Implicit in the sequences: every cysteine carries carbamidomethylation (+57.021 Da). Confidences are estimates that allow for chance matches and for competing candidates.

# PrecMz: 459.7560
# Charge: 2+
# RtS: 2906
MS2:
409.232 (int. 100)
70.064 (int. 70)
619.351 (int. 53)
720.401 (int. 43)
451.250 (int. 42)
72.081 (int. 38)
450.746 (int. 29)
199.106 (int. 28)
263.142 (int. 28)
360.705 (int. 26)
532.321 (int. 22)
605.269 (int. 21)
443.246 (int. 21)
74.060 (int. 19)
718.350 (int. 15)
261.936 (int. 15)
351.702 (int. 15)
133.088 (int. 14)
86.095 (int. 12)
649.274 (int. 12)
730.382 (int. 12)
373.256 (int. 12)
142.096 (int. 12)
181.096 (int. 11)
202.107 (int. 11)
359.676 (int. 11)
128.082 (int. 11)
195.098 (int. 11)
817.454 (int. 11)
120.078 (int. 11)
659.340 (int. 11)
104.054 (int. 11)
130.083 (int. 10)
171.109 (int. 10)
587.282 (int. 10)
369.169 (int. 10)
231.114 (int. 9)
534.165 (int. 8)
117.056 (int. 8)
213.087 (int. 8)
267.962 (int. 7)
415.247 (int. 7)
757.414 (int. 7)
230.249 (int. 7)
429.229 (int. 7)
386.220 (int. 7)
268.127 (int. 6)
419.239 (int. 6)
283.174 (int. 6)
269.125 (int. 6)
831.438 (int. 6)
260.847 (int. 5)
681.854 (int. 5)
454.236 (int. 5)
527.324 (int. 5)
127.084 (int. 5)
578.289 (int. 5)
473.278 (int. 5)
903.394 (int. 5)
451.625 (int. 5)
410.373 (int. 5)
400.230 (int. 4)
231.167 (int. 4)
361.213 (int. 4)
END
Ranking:
1) TPTSIRPF [very strong]
Modified residues: none; Chemical formula: C42H67N11O12; Calculated mass: 917.4971 Da; Error: +0.4 ppm; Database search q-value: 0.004; Measured neutral mass: 917.497 Da; Cleavage: one end was not made by the enzyme; Residues whose order the peaks leave open: P7-F8
Explained peaks: 70.064 P immonium, 74.060 a1, 86.095 L/I immonium, 120.078 F immonium, 181.096 b2-18, 199.106 b2, 263.142 y2, 351.702 y6-18(2+), 360.705 y6(2+), 400.230 y7-18(2+), 409.232 y7(2+), 419.239 y3, 450.746 p-18(2+), 532.321 y4, 619.351 y5, 720.401 y6, 817.454 y7

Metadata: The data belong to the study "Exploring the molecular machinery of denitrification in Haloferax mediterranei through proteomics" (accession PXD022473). organism=Haloferax mediterranei ATCC 33500. The sample: strain: R-4 (ATCC 33500); material: membrane fraction (detergent micelles); genotype: wild type; treatment: anaerobic with 50 mM nitrate (denitrifying); time: 6 days anaerobic incubation; medium: 20% salt water with 0.5% yeast extract; extract: Triton X-100 solubilised membrane proteins; method: reversed-phase peptide LC, positive ESI QTOF, Auto MS/MS. The peptides result from digestion with trypsin. Note that fragmentation was by CID.